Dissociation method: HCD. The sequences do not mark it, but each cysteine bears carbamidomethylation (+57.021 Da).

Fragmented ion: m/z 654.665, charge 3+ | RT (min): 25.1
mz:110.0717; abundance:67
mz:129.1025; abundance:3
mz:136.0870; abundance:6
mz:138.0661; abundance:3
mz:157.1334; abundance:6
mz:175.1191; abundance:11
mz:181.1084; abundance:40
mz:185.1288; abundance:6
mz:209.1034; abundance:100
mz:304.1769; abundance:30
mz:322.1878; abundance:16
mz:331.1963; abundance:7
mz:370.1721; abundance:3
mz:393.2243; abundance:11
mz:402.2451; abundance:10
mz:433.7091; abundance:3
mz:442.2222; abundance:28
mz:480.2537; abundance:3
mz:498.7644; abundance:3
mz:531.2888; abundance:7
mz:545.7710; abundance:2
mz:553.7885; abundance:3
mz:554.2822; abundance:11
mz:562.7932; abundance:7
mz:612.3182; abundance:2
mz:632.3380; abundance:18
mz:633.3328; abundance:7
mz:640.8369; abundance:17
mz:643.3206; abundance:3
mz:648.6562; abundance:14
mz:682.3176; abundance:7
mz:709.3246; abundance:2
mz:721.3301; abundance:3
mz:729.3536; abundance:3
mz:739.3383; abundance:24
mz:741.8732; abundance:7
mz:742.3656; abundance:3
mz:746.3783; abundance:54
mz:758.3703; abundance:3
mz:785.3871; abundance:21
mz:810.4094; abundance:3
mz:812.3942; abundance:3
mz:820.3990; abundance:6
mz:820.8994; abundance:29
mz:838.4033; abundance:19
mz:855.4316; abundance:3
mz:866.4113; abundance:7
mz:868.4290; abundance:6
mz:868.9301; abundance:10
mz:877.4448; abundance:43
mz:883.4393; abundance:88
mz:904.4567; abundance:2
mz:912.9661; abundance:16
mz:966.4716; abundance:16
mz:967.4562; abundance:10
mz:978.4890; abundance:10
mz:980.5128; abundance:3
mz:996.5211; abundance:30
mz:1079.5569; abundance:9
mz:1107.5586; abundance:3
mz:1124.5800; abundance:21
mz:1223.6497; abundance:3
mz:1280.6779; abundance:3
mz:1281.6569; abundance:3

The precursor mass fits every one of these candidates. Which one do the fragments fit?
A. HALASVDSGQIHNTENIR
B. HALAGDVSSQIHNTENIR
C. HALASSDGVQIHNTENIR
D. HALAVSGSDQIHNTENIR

Chosen: C (HALASSDGVQIHNTENIR). Looking at matched b and y ions, we get 23 for A, 21 for B, 29 for C and 21 for D.

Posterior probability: 99%
Matched peaks:
m/z 209.1034: b2
m/z 883.4393: y7
m/z 110.0717: immonium H
m/z 746.3783: y6
m/z 877.4448: y16++
m/z 181.1084: a2
m/z 304.1769: b3-H2O
m/z 996.5211: y8
m/z 820.8994: y15++
m/z 442.2222: y7++
m/z 739.3383: b8
m/z 1124.5800: y9
m/z 785.3871: y14++
m/z 838.4033: b9
m/z 632.3380: y5
m/z 640.8369: y11++
m/z 966.4716: b10
m/z 912.9661: y17++
m/z 322.1878: b3
m/z 648.6562: precursor-H2O+++
m/z 175.1191: y1
m/z 393.2243: b4
m/z 554.2822: y9-NH3++
m/z 868.9301: y16-NH3++
m/z 402.2451: y3
m/z 1079.5569: b11
m/z 682.3176: b7
m/z 866.4113: y7-NH3
m/z 531.2888: y4
m/z 741.8732: y13++
m/z 562.7932: y9++
m/z 185.1288: int(AL)
m/z 157.1334: int(AL-CO)
m/z 820.3990: b9-H2O
m/z 553.7885: y9-H2O++
m/z 498.7644: y8++
m/z 370.1721: b8++
m/z 1280.6779: y11
m/z 1107.5586: y9-NH3
m/z 729.3536: y6-NH3
m/z 812.3942: y15-NH3++
m/z 721.3301: b8-H2O
m/z 810.4094: a9
m/z 480.2537: b5
m/z 1223.6497: y10
m/z 433.7091: y7-NH3++
m/z 904.4567: y17-NH3++